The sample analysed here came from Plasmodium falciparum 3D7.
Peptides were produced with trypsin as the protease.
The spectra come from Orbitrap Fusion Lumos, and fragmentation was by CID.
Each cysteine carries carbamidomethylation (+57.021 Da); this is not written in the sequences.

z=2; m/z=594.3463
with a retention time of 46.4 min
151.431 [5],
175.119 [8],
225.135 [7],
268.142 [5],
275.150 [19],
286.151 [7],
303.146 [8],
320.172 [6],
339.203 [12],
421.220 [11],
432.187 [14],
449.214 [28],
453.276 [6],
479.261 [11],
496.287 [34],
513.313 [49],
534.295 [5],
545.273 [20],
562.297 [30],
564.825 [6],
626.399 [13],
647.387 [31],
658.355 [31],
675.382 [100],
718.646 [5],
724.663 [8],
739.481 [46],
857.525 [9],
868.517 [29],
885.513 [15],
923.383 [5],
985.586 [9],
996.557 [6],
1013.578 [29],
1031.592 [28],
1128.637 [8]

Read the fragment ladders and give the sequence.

The 2+ precursor at m/z 594.3463 corresponds to a neutral mass of 1186.678 Da.

y ions, from the C-terminus, starting at water plus a proton (19.018):
y1 175.119: +156.101 = R
y? 513.313: +338.194 = a gap (residues unknown)
y? 626.399: +113.086 = L/I
y? 739.481: +113.082 = L/I
y? 868.517: +129.036 = E
y? 1031.592: +163.075 = Y
Step from the final y ion to the whole peptide (MH+): 156.09 = R

b ions read from the N-terminal end; the starting point is a proton (1.007):
b2 320.172: +319.165 = a gap (could be R + Y, in either order)
b3 449.214: +129.042 = E
b4 562.297: +113.083 = L/I
b5 675.382: +113.085 = L/I
b7 885.513: +210.131 = a gap (could be L/I + P, in either order)
b8 1013.578: +128.065 = Q
Subtract the last b ion from the whole peptide (MH+, less water): 156.10 = R

The steps fix RYELL(210.131 Da)QR, where a mass stands for residues that they leave open. Any L could be I.

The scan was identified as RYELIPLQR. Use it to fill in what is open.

- PL: calculated 210.137, observed 210.131
Total: 1186.682 Da calculated, 1186.678 Da from the precursor.

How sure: very strong, 99%
Fragment annotation: 675.382 (b5), 513.313 (y4), 739.481 (y6), 496.287 (y4-17), 647.387 (a5), 658.355 (b5-17), 562.297 (b4), 868.517 (y7), 1013.578 (b8), 1031.592 (y8), 449.214 (b3), 545.273 (b4-17), 885.513 (b7), 432.187 (b3-17), 626.399 (y5), 339.203 (PLQ internal), 421.220 (a3), 985.586 (a8), 857.525 (a7), 175.119 (y1), 303.146 (b2-17), 286.151 (y2-17), 996.557 (b8-17), 320.172 (b2)